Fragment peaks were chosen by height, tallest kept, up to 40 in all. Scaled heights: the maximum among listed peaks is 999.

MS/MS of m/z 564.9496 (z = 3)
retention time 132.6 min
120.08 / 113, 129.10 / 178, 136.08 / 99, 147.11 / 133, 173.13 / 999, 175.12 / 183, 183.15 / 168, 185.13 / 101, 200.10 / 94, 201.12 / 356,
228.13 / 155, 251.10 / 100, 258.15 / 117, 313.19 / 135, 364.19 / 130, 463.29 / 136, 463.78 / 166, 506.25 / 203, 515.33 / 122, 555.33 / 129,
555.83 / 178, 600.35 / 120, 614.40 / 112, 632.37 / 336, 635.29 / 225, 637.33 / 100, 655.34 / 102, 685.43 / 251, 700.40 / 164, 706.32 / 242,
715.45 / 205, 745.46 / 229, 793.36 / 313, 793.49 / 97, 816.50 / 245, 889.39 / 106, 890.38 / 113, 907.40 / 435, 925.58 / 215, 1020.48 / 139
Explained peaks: [(147.11, "y1 +K"), (506.25, "y4 +TEE"), (635.29, "y5 +E"), (706.32, "y6 +A"), (793.36, "y7 +S"), (907.40, "y8 +N"), (1020.48, "y9 +L"), (201.12, "b2 +SI"), (258.15, "b3 +G"), (129.10, "y1-H2O"), (889.39, "y8-H2O"), (890.38, "y8-NH3"), (655.34, "b8-H2O"), (173.13, "a2"), (228.13, "internal LN")]
Proposed peptide: SIGSTGGLLNSAETEEK (99%)
Mods: none | Chemical formula: C69H117N19O30 | Mass error: +3.3 ppm | Share of listed intensity explained: 49% | Bond coverage: 9 of 16 | Observed mass: 1691.827 Da | Stretches of unproven order: S1-I2, S4-L8, T14-E16

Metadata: Sample conditions: organism: Synechococcus; treatment: cyanophage infection. Protein cleavage by trypsin. How were the spectra acquired? On Q Exactive, using HCD.